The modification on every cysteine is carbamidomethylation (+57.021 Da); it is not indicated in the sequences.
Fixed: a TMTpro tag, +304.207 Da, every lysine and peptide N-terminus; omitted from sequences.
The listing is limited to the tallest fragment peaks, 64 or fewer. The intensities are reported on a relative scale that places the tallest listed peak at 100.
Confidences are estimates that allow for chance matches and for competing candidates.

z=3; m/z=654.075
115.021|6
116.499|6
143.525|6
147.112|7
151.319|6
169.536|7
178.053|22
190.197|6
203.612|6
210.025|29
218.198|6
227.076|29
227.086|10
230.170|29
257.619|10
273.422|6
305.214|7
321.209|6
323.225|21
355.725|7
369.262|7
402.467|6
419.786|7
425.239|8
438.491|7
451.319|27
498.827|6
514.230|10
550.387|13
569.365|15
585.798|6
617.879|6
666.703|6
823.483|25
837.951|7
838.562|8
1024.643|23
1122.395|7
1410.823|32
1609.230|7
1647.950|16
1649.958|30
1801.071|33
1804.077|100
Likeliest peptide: KTWISADVK - 0.99
PTMs: only the fixed ones; Molecular formula: C72[13C]21H153N15[15N]6O23; Theoretical neutral mass: 1959.1975 Da; Bond coverage: 6 of 8; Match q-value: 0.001; Observed mass: 1959.203 Da
Peak assignments: 305.214 whole tag, 369.262 b1^2, 419.786 b2^2, 451.319 y1, 550.387 y2, 569.365 b4^2, 823.483 y5, 838.562 b2, 1024.643 b3, 1410.823 b7

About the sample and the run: The digestion used trypsin. Data acquired on Orbitrap Exploris 480. Processing: isotope clusters collapsed and converted to charge 1; other peaks left as measured.